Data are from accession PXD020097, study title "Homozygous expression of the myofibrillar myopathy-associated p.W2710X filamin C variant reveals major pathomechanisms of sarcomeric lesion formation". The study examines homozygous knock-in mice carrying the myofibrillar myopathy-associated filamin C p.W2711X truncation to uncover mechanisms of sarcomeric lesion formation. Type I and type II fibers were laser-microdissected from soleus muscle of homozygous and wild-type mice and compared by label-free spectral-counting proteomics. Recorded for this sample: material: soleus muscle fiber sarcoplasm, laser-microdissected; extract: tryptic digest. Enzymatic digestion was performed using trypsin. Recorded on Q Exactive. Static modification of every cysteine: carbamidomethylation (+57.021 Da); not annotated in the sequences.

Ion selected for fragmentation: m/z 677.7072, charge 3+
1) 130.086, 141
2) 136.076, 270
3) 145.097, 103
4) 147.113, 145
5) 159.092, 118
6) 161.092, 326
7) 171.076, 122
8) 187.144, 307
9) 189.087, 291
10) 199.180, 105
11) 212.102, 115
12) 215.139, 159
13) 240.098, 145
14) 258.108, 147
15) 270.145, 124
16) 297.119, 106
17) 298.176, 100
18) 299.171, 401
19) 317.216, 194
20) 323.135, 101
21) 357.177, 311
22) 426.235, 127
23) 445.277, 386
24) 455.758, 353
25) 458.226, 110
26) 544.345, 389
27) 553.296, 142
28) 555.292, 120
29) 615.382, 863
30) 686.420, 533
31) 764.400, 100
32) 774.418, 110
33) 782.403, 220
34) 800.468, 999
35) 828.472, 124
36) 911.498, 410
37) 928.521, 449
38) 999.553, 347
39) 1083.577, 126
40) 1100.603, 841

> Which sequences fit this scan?
TSSVTLQTITAQNAAVQAVK, probability 0.99

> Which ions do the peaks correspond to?
130.086 (y1-NH3), 147.113 (y1), 161.092 (a2), 171.076 (b2-H2O), 187.144 (int(TL-CO)), 189.087 (b2), 215.139 (int(TL)), 258.108 (b3-H2O), 299.171 (int(AVQ)), 317.216 (y3), 357.177 (b4-H2O), 445.277 (y4), 458.226 (b5-H2O), 544.345 (y5), 615.382 (y6), 686.420 (y7), 800.468 (y8), 911.498 (y9-NH3), 928.521 (y9), 999.553 (y10), 1083.577 (y11-NH3), 1100.603 (y11)

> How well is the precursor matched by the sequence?
Calculated m/z 677.7075 implies an error of -0.5 ppm.